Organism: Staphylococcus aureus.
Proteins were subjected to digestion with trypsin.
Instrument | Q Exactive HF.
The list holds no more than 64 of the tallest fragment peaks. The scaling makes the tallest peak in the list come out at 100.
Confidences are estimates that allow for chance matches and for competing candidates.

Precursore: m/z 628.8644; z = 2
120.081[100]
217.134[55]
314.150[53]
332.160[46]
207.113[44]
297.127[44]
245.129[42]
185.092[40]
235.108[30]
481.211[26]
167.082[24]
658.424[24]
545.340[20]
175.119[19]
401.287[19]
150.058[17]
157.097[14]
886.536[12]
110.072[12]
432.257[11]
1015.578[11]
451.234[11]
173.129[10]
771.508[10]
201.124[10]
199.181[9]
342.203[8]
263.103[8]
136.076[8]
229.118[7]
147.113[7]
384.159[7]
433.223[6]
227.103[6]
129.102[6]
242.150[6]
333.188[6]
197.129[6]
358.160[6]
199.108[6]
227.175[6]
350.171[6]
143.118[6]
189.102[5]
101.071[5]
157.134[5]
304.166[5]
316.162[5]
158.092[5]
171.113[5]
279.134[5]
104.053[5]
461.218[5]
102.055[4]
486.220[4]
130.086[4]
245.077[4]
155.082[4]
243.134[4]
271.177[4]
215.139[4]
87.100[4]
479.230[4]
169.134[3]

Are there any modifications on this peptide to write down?
No, nothing to report.

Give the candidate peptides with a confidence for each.
AGIEDIIIVTGR
Conf.: 99%

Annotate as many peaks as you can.
175.119 y1, 333.188 y3, 432.257 y4, 545.340 y5, 658.424 y6, 771.508 y7, 886.536 y8, 1015.578 y9, 242.150 b3, 486.220 b5, 158.092 y1-NH3, 316.162 y3-NH3, 101.071 a2, 102.055 imm(E)

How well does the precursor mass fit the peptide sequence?
The error is +0.5 ppm relative to the theoretical m/z of 628.8641.

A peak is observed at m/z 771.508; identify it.
m/z 771.508, ion y7, the last 7 residues (IIIVTGR), charge 1+.

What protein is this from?
UTP--glucose-1-phosphate uridylyltransferase (gtaB, Q99RD4), residues 48 to 59.

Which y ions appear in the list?
y1, y3, y4, y5, y6, y7, y8 and y9.